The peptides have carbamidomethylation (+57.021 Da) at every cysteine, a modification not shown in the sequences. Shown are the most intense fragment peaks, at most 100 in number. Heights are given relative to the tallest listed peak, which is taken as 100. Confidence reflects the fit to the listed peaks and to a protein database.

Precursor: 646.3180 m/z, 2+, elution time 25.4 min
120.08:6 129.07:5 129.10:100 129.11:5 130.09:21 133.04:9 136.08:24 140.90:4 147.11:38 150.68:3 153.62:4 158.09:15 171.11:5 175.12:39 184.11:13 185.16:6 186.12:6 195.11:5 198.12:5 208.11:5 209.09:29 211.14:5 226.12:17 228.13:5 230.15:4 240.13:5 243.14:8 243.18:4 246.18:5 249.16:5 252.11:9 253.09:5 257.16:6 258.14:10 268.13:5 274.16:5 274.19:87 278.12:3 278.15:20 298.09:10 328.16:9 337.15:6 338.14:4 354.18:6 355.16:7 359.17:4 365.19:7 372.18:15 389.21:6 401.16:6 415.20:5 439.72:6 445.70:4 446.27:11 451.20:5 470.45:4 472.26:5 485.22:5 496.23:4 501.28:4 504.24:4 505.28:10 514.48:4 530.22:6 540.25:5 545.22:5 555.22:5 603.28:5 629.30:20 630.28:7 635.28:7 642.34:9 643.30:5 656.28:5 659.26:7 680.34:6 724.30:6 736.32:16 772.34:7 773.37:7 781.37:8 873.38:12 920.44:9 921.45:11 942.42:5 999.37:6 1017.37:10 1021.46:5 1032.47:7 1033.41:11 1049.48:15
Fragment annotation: 147.11 = y1 +K; 278.15 = y2 +M; 505.28 = y4 +NI; 642.34 = y5 +H; 773.37 = y6 +M; 920.44 = y7 +F; 1049.48 = y8 +E; 243.14 = b2 +NK; 372.18 = b3 +E; 451.20 = b7++; 129.10 = y1-H2O; 130.09 = y1-NH3; 1032.47 = y8-NH3; 226.12 = b2-NH3; 354.18 = b3-H2O; 355.16 = b3-NH3; 359.17 = internal-NIM; 365.19 = internal-HNI; 496.23 = internal-MHNI; 545.22 = internal-EFMH; 120.08 = imm F
Call: NKEFMHNIMK
Probability correct: 99%
Theoretical neutral mass: 1290.6213 Da; Error: +0.1 ppm; Share of listed intensity explained: 34%; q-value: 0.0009; Neutral mass: 1290.621 Da; Order not shown by the fragments: N1-K2

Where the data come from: Conditions of this sample: organism: Clostridium kluyveri-dominated enrichment culture; material: cell pellet; medium: mineral medium. Digestion of the proteins employed trypsin. The fragmentation method was HCD, and the measurements were made on Q Exactive.